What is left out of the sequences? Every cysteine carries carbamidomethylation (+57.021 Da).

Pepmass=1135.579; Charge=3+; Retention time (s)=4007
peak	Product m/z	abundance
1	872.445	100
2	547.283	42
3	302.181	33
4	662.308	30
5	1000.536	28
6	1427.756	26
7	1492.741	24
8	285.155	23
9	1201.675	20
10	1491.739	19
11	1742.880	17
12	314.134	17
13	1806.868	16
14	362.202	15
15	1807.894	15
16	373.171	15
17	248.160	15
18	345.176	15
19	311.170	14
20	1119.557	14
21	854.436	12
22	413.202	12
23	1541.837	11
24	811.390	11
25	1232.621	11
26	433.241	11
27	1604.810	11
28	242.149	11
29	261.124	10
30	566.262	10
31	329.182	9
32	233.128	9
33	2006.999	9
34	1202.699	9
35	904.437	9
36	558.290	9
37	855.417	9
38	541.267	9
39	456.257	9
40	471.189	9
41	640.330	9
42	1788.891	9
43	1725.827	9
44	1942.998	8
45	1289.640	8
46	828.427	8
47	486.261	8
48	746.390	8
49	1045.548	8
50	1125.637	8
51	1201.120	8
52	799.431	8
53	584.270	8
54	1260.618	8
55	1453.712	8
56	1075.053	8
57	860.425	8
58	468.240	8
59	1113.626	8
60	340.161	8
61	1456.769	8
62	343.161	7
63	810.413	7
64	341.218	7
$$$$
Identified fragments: 242.149 LGA internal; 248.160 y2; 261.124 M[Oxidation]I internal; 285.155 b3; 329.182 GAVT internal; 341.218 LGAV internal; 343.161 IDN internal; 345.176 y3-NH3; 362.202 y3; 373.171 GSDI internal; 433.241 y4; 456.257 b4; 547.283 y5; 662.308 y6; 810.413 b8-H2O; 811.390 b8-NH3; 828.427 b8; 854.436 y8-H2O; 855.417 y8-NH3; 860.425 y16++; 872.445 y8; 1000.536 y9; 1113.626 y10; 1232.621 y24++; 1491.739 y14; 1492.741 y14 M+1; 1604.810 y15; 1742.880 y17-CH4SO; 1788.891 y17-H2O; 1806.868 y17; 1942.998 y19-CH4SO; 2006.999 y19
Potential peptides:
1) VQGK[Carbamyl]GSDILGAVTETVSDIGSSM[Oxidation]IKPIDNANTK (prob. 90%)
Molecular formula: C142H242N40O54S
Calculated monoisotopic mass: 3403.7141 Da
Bonds covered: 17 of 32
Measured neutral mass: 3403.715 Da
Order taken from the database: V1-G3, G5-I8, G10-E14, T15-V16, G20-M23, P26-I27, T32-K33

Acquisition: Proteins were cut into peptides with trypsin. Fragmentation = HCD.